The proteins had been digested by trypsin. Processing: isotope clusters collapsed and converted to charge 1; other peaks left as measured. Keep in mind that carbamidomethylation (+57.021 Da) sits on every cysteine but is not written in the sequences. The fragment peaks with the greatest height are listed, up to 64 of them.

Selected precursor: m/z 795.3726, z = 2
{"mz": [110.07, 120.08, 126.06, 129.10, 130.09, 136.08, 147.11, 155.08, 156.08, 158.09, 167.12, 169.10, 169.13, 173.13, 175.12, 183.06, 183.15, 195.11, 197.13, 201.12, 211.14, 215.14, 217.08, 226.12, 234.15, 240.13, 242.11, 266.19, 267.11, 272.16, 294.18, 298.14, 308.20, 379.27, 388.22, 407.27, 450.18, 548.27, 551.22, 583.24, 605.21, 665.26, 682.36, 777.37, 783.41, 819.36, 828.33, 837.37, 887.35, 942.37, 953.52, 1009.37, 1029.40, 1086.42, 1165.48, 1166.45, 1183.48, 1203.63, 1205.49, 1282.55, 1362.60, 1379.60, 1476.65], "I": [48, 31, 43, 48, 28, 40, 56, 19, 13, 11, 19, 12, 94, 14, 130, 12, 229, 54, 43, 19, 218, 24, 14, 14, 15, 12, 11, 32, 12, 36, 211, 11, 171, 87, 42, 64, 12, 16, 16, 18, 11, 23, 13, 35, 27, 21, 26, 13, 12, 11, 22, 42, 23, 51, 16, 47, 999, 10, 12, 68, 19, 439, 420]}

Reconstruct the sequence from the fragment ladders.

Neutral precursor mass: 1588.731 Da, from m/z 795.3726 at charge 2+.

With water plus a proton (19.018) as the starting point, the y ladder from the C-terminus reads:
y1 175.12: +156.10 = R
y3 450.18: +275.06 = a mass that would fit C(+57.02) + D
y4 551.22: +101.04 = T
y6 828.33: +277.11 = a mass that would fit N + Y
y7 942.37: +114.04 = N
y8 1029.40: +87.03 = S
y9 1086.42: +57.02 = G
y10 1183.48: +97.06 = P
y11 1282.55: +99.07 = V
y12 1379.60: +97.05 = P
y13 1476.65: +97.05 = P
Going from the last y ion to the whole peptide (MH+): 113.09 = L/I

Beginning at a proton (1.007), read the b ions from the N-terminus:
b2 211.14: +210.13 = a mass that would fit L/I + P
b3 308.20: +97.06 = P
b4 407.27: +99.07 = V

Reading, N- to C-terminus: LPPVPGSN(277.11 Da)T(275.06 Da)R (unresolved stretches are given as masses). I and L are not distinguished.

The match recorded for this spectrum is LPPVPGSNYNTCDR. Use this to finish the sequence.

YN accounts for the 277.11 gap (calc. 277.106).
C[Carbamidomethyl]D accounts for the 275.06 gap (calc. 275.058).
Calculated mass 1588.730 Da; observed 1588.731 Da.

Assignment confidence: 0.99
Explained peaks: 175.12 is y1, 450.18 is y3, 551.22 is y4, 828.33 is y6, 942.37 is y7, 1029.40 is y8, 1086.42 is y9, 1183.48 is y10, 1282.55 is y11, 1379.60 is y12, 1476.65 is y13, 211.14 is b2, 308.20 is b3, 407.27 is b4, 158.09 is y1-NH3, 1165.48 is y10-H2O, 1166.45 is y10-NH3, 583.24 is y10-H2O 2+, 183.15 is a2, 379.27 is a4, 155.08 is int PG, 167.12 is int PP-CO, 169.13 is int PV-CO, 195.11 is int PP, 197.13 is int PV, 242.11 is int PGS, 294.18 is int PPV, 136.08 is Y immonium